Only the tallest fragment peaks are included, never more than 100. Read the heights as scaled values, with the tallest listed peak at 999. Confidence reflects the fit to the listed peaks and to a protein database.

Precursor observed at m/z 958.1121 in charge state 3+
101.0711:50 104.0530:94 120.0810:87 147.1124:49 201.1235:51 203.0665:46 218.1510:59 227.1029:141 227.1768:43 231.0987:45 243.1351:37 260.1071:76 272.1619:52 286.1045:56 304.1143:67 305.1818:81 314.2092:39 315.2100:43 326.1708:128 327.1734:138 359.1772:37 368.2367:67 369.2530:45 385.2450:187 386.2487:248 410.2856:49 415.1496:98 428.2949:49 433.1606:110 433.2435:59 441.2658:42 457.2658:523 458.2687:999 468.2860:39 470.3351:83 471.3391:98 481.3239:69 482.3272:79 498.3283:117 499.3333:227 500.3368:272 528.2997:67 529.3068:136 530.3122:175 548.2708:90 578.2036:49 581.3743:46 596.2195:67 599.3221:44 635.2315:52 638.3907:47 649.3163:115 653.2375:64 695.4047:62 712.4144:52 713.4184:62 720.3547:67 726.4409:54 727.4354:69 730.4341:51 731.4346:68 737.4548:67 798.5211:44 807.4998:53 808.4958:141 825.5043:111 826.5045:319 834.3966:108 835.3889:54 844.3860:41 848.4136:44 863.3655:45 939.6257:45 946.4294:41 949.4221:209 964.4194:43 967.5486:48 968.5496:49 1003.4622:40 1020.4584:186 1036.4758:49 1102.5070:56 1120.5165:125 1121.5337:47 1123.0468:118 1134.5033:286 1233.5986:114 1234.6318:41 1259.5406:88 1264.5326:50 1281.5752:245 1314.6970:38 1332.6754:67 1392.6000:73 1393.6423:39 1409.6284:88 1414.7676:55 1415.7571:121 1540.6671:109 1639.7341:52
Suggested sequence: SDTEYGPLTGVIVMQFNADNATDQASK [50%] / SDTEYGPLTGVIVMQFNADNATDQSAK [35%]
Measured neutral mass: 2871.314 Da
Interpreted peaks, assuming the first: y(11)+ = 1134.5033 | y(12)+ = 1281.5752 | y(9)+ = 949.4221 | y(10)+ = 1020.4584 | b(11)+ = 1120.5165 | y(6)+ = 649.3163 | b(12)+ = 1233.5986 | b(4)+ = 433.1606 | y(14)+ = 1540.6671 | y(8)+ = 834.3966 | b(4)-H2O+ = 415.1496 | immonium M = 104.0530 | y(5)+ = 548.2708 | y(13)+ = 1409.6284 | immonium F = 120.0810 | y(3)+ = 305.1818 | y(13)-NH3+ = 1392.6000 | b(3)+ = 304.1143 | b(5)+ = 596.2195 | b(13)+ = 1332.6754 | y(7)+ = 720.3547 | b(6)+ = 653.2375 | y(4)+ = 433.2435 | b(3)-H2O+ = 286.1045 | b(11)-H2O+ = 1102.5070 | b(6)-H2O+ = 635.2315 | y(15)+ = 1639.7341 | int(LTG) = 272.1619 | y(12)-NH3+ = 1264.5326 | immonium Q = 101.0711 | y(1)+ = 147.1124 | b(5)-H2O+ = 578.2036 | b(2)+ = 203.0665 | b(9)+ = 964.4194 | int(VMQ) = 359.1772

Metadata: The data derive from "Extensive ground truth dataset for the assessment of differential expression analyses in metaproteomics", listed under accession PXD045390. Digestion enzyme: trypsin. Mass spectrometer: Orbitrap Exploris 480. Fragmentation method: HCD.